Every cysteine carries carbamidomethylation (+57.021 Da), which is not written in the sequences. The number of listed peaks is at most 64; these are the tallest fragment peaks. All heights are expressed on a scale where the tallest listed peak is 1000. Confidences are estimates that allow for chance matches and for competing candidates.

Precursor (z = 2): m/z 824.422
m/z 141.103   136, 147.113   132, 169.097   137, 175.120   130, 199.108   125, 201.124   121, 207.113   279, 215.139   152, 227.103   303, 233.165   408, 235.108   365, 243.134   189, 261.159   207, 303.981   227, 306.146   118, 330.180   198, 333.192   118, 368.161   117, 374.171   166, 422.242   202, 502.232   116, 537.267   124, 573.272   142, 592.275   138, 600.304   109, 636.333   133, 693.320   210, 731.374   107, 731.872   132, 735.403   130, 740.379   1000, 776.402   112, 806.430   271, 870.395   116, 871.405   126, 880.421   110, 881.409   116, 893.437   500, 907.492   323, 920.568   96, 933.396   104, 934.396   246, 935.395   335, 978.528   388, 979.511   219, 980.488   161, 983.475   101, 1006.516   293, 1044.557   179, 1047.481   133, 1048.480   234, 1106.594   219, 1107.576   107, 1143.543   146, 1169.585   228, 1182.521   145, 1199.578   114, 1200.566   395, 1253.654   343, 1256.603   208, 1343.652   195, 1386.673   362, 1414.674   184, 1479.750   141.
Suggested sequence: PAPEFQATAVVDGAFK
Certainty: 0.98
Other possibilities: -
PTMs: none | Calculated monoisotopic mass: 1646.8304 Da | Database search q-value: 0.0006 | Protein's organism: Bos taurus | Neutral mass: 1646.829 Da
Peak labels:
147.113	y1+
422.242	y4+
537.267	y5+
636.333	y6+
735.403	y7+
907.492	y9+
978.528	y10+
1106.594	y11+
1253.654	y12+
1479.750	y14+
740.379	y14++
169.097	b2+
731.374	y14-H2O++
731.872	y14-NH3++
141.103	a2+
374.171	int PEF
502.232	int PEFQ
573.272	int PEFQA

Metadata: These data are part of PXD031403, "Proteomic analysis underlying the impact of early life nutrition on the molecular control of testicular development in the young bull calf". The sample is from Bos taurus. Proteins were subjected to digestion with trypsin. MS2 spectra: HCD, acquired on Q Exactive.